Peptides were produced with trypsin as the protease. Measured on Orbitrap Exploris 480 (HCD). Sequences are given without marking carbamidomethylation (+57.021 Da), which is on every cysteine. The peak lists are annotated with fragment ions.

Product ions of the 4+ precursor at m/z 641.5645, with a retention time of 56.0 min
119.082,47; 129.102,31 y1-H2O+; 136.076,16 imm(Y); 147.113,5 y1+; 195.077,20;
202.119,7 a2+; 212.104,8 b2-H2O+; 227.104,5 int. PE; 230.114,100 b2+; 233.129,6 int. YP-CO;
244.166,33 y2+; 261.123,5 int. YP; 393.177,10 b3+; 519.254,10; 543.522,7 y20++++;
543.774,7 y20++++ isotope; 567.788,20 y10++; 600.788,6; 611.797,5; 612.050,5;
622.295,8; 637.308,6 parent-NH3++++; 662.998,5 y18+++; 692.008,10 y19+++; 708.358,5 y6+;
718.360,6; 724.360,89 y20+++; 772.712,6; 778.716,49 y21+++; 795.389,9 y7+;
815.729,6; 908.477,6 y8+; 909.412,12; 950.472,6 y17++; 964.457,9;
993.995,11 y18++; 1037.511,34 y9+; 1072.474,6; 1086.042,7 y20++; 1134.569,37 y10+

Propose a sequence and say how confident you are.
{"TQYPSSGSHDQLKPELSFSTEPK": "99%"}